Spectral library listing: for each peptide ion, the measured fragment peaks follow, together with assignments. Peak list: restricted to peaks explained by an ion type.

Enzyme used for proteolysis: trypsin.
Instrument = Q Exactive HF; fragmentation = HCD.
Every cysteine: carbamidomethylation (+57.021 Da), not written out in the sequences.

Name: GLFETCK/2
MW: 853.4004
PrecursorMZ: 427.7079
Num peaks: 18
120.08 62 immonium F
129.10 11 y1-H2O
130.09 6 y1-NH3
133.04 4 immonium C(cam)
143.12 100 a2
147.11 11 y1
171.11 13 b2
289.13 6 y2-H2O
307.14 33 y2
333.65 2 y5-H2O++
342.65 5 y5++
378.17 4 internal FET
390.18 4 y3-H2O
408.19 58 y3
519.22 22 y4-H2O
537.23 34 y4
666.30 6 y5-H2O
684.30 72 y5
Est. probability: 0.98

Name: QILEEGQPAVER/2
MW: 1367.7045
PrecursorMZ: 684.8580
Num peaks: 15
175.12 17 y1
214.15 74 a2
224.14 16 b2-H2O
242.15 30 b2
243.13 17 internal LE
304.16 13 y2
338.21 11 b3-NH3
466.27 10 b4-H2O
571.32 62 y5
675.86 35 prec-H2O++
756.40 68 y7
885.44 57 y8
996.47 10 y9-H2O
1014.48 49 y9
1127.57 100 y10
Est. probability: 0.99

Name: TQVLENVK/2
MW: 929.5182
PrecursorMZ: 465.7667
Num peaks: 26
129.10 12 y1-H2O
130.09 9 y1-NH3
147.11 13 y1
185.16 5 internal VL-CO
186.12 6 internal NV-CO
202.12 5 a2
212.10 13 b2-H2O
213.09 4 b2-NH3
213.16 13 internal VL
214.12 6 internal NV
215.14 5 internal LE-CO
230.11 77 b2
243.13 6 internal LE
244.09 9 internal EN
246.18 12 y2
329.18 11 b3
343.20 10 y3-NH3
357.18 17 internal LEN
360.23 28 y3
406.24 10 y7-H2O++
456.25 21 internal VLEN
471.26 14 y4-H2O
489.27 30 y4
602.35 49 y5
701.42 100 y6
812.45 21 y7-NH3
Est. probability: 0.99

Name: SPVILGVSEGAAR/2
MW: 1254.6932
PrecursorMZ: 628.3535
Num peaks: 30
157.10 13 a2
169.13 9 internal PV-CO
171.11 2 internal LG
175.12 11 y1
185.09 24 b2
185.16 5 internal VI-CO
197.13 11 internal PV
199.18 4 internal IL-CO
213.16 4 internal VI
227.17 1 internal IL
266.15 9 b3-H2O
284.16 64 b3
310.21 8 internal PVI
369.25 15 a4
374.21 13 y4
379.23 4 b4-H2O
397.24 24 b4
423.30 2 internal PVIL
482.33 2 a5
492.32 3 b5-H2O
503.26 5 y5
510.33 5 b5
567.35 2 b6
590.29 20 y6
689.36 15 y7
746.38 100 y8
841.45 2 y9-H2O
859.46 93 y9
972.55 45 y10
1071.61 17 y11
Est. probability: 0.99